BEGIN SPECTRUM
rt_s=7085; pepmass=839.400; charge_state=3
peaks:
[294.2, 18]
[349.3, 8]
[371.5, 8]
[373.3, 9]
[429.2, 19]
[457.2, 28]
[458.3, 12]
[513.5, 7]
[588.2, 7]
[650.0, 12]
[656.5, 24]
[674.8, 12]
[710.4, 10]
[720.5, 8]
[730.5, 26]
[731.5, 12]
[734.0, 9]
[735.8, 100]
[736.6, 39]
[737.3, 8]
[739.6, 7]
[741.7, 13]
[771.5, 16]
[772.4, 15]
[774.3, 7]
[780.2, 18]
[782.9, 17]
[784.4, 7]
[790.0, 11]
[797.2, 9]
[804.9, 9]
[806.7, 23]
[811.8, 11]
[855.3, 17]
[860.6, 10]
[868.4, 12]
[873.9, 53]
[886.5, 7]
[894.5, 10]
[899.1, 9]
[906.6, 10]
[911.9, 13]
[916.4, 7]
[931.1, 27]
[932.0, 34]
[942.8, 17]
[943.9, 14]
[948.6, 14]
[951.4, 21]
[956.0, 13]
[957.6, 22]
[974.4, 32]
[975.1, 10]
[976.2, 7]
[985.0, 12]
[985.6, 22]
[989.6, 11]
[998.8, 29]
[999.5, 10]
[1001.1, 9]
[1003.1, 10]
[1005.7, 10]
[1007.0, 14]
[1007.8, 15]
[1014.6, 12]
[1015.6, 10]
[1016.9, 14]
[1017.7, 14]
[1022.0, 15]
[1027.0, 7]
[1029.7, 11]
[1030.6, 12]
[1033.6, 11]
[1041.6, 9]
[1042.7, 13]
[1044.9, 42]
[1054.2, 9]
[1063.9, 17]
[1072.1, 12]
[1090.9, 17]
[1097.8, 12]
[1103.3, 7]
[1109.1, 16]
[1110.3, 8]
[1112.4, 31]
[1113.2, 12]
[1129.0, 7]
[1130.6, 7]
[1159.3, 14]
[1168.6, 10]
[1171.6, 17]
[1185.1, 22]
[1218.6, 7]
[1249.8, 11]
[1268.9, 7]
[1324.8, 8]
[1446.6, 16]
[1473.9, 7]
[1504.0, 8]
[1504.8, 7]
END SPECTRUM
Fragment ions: 294.2 -> y2 +FK, 457.2 -> y3 +Y, 730.5 -> y5 +C[Carbamidomethyl]I, 957.6 -> y7 +LN, 674.8 -> y10++ +MM[Oxidation]I, 873.9 -> y14++, 931.1 -> y15++ +D, 1044.9 -> y17++ +NI, 1109.1 -> y18++ +E, 429.2 -> b4, 656.5 -> b6 +NI, 771.5 -> b7 +D, 868.4 -> b8 +P, 1168.6 -> b11 +ATQ, 1446.6 -> b13 +MM[Oxidation], 974.4 -> b17++, 1030.6 -> b18++ +I, 1112.4 -> b19++ +Y, 1103.3 -> b19-H2O++, 458.3 -> y3 iso1, 731.5 -> y5 iso1
Best hit: DALENIDPATQMM[Oxidation]ILNC[Carbamidomethyl]IYFK 0.75 or DALENIDPATQM[Oxidation]MILNC[Carbamidomethyl]IYFK 0.25
Same sequence; the site is what is uncertain.
Protein match: Heparin cofactor 2 (SERPIND1, P05546)
Position in protein: 276-296

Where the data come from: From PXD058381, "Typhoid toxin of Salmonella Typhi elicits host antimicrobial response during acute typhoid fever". The analysed material came from Homo sapiens. Peptides were generated by digestion with trypsin. Fragmentation was carried out by CID, with LTQ Orbitrap Elite as the instrument. Fragment masses are of low resolution, good to about 0.5 m/z.